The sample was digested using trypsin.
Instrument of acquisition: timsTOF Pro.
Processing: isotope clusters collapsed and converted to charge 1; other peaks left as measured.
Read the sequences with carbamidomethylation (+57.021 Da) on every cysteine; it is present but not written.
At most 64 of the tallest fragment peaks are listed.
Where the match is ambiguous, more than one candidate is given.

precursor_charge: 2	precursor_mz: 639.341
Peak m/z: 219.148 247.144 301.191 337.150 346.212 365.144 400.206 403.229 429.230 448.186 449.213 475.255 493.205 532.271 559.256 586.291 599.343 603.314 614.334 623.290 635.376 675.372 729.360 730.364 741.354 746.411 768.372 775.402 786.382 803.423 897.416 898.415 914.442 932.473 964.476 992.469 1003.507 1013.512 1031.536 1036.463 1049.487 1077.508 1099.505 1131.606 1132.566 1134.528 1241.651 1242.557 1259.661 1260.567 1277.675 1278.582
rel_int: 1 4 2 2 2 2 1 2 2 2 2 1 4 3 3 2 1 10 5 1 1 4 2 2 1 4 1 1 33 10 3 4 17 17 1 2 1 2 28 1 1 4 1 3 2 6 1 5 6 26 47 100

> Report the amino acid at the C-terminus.
K (lysine).

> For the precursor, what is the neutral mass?
The neutral mass is 1276.667 Da, from (m/z − 1.00728) × 2.

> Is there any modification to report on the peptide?
Yes. Reportable: lactylation on K5.

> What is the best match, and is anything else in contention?
FVVEK(lac)AEQQK
Assignment confidence: 90%

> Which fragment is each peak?
219.15: a2; 247.14: b2; 346.21: b3; 403.23: y3; 429.23: b7-H2O++; 475.26: b4; 532.27: y4; 603.31: y5; 675.37: b5; 746.41: b6; 803.42: y6; 932.47: y7; 1003.51: b8; 1031.54: y8; 1277.68: prec

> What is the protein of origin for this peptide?
Prohibitin 1 (Phb1, P67778), residues 198 to 207; it is shared, with other genes numbering 1.